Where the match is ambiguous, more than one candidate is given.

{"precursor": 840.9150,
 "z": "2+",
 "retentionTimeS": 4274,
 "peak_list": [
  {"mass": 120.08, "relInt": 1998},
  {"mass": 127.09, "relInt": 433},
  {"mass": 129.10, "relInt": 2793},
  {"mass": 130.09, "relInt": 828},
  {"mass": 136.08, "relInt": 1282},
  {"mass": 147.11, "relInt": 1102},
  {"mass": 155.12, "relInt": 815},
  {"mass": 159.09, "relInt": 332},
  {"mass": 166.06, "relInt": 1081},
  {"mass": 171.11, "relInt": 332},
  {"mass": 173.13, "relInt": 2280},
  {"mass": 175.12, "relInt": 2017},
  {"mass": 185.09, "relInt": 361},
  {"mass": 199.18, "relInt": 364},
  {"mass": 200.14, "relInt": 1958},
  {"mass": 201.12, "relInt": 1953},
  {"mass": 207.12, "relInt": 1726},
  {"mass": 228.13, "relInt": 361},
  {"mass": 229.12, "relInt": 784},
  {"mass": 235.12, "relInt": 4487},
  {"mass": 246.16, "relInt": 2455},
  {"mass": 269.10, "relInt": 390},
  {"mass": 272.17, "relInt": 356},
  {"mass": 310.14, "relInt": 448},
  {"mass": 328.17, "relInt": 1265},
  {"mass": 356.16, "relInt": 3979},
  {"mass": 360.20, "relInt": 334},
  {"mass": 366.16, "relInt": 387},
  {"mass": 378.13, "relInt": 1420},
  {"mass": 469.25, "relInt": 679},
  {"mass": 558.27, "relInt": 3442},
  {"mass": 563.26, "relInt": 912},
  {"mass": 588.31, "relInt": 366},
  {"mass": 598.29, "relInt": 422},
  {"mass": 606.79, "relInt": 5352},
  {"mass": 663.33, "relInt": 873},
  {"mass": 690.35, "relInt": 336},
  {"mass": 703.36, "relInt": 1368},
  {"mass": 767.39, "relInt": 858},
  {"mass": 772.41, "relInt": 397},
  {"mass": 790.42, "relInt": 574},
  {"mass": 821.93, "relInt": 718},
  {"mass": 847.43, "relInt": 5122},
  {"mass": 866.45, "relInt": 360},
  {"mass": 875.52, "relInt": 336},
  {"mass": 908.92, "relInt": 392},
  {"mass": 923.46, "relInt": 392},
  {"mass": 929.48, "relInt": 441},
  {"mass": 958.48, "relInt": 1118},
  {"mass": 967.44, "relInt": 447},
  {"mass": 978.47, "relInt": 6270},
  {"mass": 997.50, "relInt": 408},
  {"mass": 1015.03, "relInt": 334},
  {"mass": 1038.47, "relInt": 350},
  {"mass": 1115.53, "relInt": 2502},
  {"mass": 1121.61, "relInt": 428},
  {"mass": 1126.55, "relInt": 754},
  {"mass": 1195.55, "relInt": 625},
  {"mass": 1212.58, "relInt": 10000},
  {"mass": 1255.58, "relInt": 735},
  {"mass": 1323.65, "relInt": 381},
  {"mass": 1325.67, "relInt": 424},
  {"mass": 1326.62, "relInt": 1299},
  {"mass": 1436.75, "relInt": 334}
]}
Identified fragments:
  175.12 y1
  246.16 y2
  790.42 y7
  847.43 y8
  978.47 y9
  1115.53 y10
  558.27 y10^2
  1212.58 y11
  606.79 y11^2
  1325.67 y12
  663.33 y12^2
  356.16 b3
  469.25 b4
  703.36 b6
  772.41 y7-18
  1195.55 y11-17
  598.29 y11-17^2
  328.17 a3
  173.13 internal TV-28
  201.12 internal TV
  207.12 internal PH-28
  229.12 internal VE
  235.12 internal PH
  269.10 internal HM
  366.16 internal PHM
Peptide: C[Pyro-carbamidomethyl]VILPHMGTNTVEAR (prob. 0.70)

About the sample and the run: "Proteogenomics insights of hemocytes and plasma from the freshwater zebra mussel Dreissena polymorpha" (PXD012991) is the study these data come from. Derived from Dreissena polymorpha. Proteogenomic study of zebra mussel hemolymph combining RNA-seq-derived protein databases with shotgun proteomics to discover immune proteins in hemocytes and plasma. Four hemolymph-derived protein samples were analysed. The peptides come from proteins digested with trypsin. Acquired on Q Exactive.